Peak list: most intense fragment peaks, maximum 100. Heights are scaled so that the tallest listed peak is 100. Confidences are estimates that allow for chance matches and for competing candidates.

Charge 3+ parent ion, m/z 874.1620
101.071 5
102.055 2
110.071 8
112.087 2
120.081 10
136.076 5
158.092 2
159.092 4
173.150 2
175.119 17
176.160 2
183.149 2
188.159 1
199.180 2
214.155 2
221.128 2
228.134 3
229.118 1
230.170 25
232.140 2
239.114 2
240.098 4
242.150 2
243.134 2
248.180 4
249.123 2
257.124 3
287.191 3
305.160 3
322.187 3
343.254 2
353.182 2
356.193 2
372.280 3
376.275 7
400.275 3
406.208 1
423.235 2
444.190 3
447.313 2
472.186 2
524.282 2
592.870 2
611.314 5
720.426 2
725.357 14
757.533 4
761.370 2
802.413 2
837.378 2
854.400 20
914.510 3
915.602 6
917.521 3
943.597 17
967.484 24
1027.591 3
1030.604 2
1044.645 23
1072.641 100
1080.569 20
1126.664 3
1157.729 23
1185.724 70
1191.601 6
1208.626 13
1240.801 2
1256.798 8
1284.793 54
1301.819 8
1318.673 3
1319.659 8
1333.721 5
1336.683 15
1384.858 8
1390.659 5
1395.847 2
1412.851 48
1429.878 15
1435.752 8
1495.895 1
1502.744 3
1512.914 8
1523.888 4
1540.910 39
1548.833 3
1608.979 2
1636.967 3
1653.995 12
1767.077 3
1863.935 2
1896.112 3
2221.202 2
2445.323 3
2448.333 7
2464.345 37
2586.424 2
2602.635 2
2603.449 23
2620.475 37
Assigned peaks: 101.07 [Q immonium]; 102.06 [E immonium]; 112.09 [R-NH3 immonium]; 120.08 [F immonium]; 158.09 [y(1)-NH3]; 175.12 [y(1)]; 214.16 [int QL-CO]; 221.13 [int TF-CO]; 228.13 [int VQ]; 230.17 [tag ion]; 242.15 [int QL]; 243.13 [int EI]; 249.12 [int TF]; 257.12 [int QQ]; 287.19 [b(1)]; 305.16 [y(2)-NH3]; 322.19 [y(2)]; 356.19 [int VQQ]; 372.28 [a(2)]; 400.28 [b(2)]; 406.21 [y(3)-NH3]; 423.24 [y(3)]; 524.28 [y(4)]; 611.31 [y(5)]; 725.36 [y(6)]; 757.53 [b(3)]; 837.38 [y(7)-NH3]; 854.40 [y(7)]; 915.60 [a(5)]; 943.60 [b(5)]; 967.48 [y(8)]; 1044.65 [a(6)]; 1072.64 [b(6)]; 1080.57 [y(9)]; 1157.73 [a(7)]; 1185.72 [b(7)]; 1191.60 [y(10)-NH3]; 1208.63 [y(10)]; 1256.80 [a(8)]; 1284.79 [b(8)]; 1318.67 [y(11)-H2O]; 1319.66 [y(11)-NH3]; 1336.68 [y(11)]; 1384.86 [a(9)]; 1412.85 [b(9)]; 1435.75 [y(12)]; 1512.91 [a(10)]; 1523.89 [b(10)-NH3]; 1540.91 [b(10)]; 1548.83 [y(13)]; 1636.97 [b(11)-NH3]; 1654.00 [b(11)]; 1767.08 [b(12)]; 1863.94 [y(16)]; 1896.11 [b(13)]; 2221.20 [y(17)]; 2620.48 [precursor]
Top hit: [TMT6plex]-GIK[TMT6plex]GEEIVQQLIENSTTFR
Confidence: high
Molecular formula: C110[13C]8H196N28[15N]2O36
Theoretical neutral mass: 2619.4638 Da
Mass error: +0.2 ppm
Share of listed intensity explained: 79%
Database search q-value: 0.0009
Protein match: tRNA (adenine(58)-N(1))-methyltransferase non-catalytic subunit TRM6 (TRMT6, Q9UJA5)
Protein positions: 118-136
Measured neutral mass: 2619.464 Da
Order not fixed by the main ion series: G4-E5

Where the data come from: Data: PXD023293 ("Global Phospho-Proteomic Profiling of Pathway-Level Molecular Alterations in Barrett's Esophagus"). Taxonomy: Homo sapiens. Sample conditions: material: esophageal biopsy; multiplexed: Barrett's esophagus, paired adjacent normal and non-Barrett's control biopsies. Peptides were generated by digestion with trypsin. Instrument for these spectra: Q Exactive HF-X. Note that fragments of known charge are reported as if singly charged.